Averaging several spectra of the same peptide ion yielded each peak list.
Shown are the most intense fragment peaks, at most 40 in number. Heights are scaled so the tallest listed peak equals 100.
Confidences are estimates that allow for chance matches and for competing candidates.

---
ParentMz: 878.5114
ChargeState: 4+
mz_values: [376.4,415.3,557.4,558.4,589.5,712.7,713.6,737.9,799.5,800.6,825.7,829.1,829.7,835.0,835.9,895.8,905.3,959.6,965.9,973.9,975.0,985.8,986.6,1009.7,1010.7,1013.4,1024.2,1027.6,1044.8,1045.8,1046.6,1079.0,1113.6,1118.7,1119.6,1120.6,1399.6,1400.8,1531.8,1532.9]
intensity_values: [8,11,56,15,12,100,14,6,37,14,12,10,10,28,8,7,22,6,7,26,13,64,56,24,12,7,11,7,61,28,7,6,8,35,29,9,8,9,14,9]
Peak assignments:
  712.7 y9++
  985.8 y19+++
  1044.8 b13++
  557.4 b3
  799.5 y5
  835.0 b15+++
  1009.7 y7
  905.3 b17+++
  558.4 b3 isotope
  800.6 y5 isotope
  589.5 y3
  1010.7 y7 isotope
  1024.2 y20+++
  829.1 y15+++ or b15-H2O+++
  829.7 b10++
  376.4 y1
  1027.6 b7
  737.9 y13+++
Match: [TMT6plex]-LVDPMLEC[Carbamidomethyl]LK[TMT6plex]EWDGK[TMT6plex]PLPINVK[TMT6plex]
Match confidence: confident, 99%
Modifications: a TMT 6/10/11-plex tag on the N-terminus, carbamidomethylation on C8, a TMT 6/10/11-plex tag on K10, a TMT 6/10/11-plex tag on K15 and a TMT 6/10/11-plex tag on K22
Calculated monoisotopic mass: 3510.0165 Da
Share of listed intensity explained: 60%

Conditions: Derived from Zea mays. For these spectra the fragmentation method was CID. Fragment tolerance: 0.5 m/z.